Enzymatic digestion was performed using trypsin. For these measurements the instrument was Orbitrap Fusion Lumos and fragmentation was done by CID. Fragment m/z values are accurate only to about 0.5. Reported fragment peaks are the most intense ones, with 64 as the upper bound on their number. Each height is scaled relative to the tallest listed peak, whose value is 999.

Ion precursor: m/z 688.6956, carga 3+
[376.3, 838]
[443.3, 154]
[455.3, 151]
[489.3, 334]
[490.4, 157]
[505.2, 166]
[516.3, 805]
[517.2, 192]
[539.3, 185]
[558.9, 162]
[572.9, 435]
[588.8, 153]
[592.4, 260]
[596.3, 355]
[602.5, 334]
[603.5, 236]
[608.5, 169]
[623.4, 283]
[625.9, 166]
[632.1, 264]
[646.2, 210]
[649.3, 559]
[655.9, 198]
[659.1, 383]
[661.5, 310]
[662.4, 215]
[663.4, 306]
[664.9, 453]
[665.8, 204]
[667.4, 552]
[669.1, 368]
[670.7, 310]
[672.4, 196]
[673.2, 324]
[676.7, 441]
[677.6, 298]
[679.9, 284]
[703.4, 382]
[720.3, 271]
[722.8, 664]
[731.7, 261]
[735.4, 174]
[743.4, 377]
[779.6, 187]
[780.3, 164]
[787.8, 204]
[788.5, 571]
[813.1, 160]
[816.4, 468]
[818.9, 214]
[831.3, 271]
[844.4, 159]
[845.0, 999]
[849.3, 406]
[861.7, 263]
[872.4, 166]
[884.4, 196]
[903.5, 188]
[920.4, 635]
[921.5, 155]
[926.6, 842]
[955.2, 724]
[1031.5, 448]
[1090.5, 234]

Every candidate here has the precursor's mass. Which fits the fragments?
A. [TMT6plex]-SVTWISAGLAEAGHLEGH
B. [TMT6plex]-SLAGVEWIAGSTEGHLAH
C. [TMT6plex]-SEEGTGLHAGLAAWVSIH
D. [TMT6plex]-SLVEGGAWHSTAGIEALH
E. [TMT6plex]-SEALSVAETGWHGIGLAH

Select A ([TMT6plex]-SVTWISAGLAEAGHLEGH). Matches (b and y ions) = 15 for A, 3 for B, 5 for C, 3 for D and 4 for E.

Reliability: 0.99
Fragment ions:
455.3 y4
592.4 y5
649.3 y6
720.3 y7
849.3 y8
920.4 y9
1090.5 y11
703.4 b4
816.4 b5
903.5 b6
1031.5 b8
572.9 b9(2+)
608.5 b10(2+)
673.2 b11(2+)
926.6 b16(2+)
955.2 b17(2+)
831.3 y8-H2O
489.3 a3
921.5 y9 isotope